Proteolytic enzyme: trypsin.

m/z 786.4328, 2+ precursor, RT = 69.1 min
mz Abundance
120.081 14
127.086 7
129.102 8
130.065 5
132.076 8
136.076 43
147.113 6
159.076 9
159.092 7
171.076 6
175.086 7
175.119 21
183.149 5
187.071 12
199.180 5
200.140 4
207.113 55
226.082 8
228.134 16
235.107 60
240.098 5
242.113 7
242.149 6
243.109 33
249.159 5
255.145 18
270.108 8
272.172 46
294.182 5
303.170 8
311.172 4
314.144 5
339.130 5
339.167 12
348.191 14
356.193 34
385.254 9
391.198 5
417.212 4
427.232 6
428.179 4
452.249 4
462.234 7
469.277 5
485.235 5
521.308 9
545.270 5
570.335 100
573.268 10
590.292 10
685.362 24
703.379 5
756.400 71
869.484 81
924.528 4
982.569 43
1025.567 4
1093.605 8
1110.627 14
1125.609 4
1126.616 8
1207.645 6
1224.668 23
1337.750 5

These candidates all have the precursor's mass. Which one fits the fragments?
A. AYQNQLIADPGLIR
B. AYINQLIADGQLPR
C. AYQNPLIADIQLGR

AYINQLIADGQLPR, choice B.

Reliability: 0.99
Annotation: y5 (570.335), y8 (869.484), y7 (756.400), b2 (235.107), a2 (207.113), y2 (272.172), y9 (982.569), Y immonium (136.076), internal INQ (356.193), internal NQ (243.109), y6 (685.362), y11 (1224.668), y1 (175.119), y2-NH3 (255.145), internal IN (228.134), y10 (1110.627), b3 (348.191), internal AD (187.071), b5-NH3 (573.268), b5 (590.292), internal AD-CO (159.076), y3 (385.254), y10-NH3 (1093.605), b4 (462.234), y11-NH3 (1207.645), internal QL (242.149), internal INQL (469.277), y12 (1337.750), internal YIN (391.198), b6 (703.379), internal IN-CO (200.140)